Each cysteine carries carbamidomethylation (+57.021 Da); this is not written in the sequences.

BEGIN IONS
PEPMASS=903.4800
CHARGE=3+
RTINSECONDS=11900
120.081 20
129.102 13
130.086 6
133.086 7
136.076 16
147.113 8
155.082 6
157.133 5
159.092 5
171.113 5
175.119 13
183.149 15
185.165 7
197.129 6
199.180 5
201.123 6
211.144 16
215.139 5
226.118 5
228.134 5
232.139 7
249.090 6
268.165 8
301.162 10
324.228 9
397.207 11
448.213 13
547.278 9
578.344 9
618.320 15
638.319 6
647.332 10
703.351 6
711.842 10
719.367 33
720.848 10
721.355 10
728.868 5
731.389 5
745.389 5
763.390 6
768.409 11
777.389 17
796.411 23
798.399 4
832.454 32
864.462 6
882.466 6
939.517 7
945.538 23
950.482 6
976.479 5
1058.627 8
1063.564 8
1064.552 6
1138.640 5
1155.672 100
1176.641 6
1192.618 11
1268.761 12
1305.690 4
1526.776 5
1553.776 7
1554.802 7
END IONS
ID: GSRPPPGFPGLETM[Oxidation]LPLLLTAVSEGR - near certain, 99%
PTMs: oxidation on M14; Explained intensity: 75%; Observed mass: 2707.418 Da; Stretches of unproven order: G1-R3, P4-F8, P9-G10, S23-E24
Fragment ions:
* 120.08 = imm. F
* 155.08 = internal PG
* 171.11 = internal GL
* 175.12 = y1
* 183.15 = internal LP-CO
* 197.13 = internal LT-H2O
* 211.14 = internal LP
* 215.14 = internal LT
* 232.14 = y2
* 249.09 = internal TM[Oxidation]
* 268.17 = internal PGL
* 301.16 = b3
* 324.23 = internal LPL
* 397.21 = internal PGLE
* 448.21 = y4
* 547.28 = y5
* 578.34 = y11++
* 618.32 = y6
* 638.32 = b13-H2O++
* 647.33 = b13++
* 711.84 = b14-H2O++
* 719.37 = y7
* 720.85 = b14++
* 721.36 = b14++ iso1
* 777.39 = b15++
* 796.41 = b8
* 832.45 = y8
* 882.47 = b17++
* 945.54 = y9
* 950.48 = b10
* 1058.63 = y10
* 1063.56 = b11
* 1138.64 = y11-NH3
* 1155.67 = y11
* 1192.62 = b12
* 1268.76 = y12
* 1553.78 = b15

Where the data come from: Organism of origin: Homo sapiens. The sample: run type: fraction series; strain: HEK293; material: cells; dose: 250 µg peptide; fraction: 05. Fragmentation type: HCD.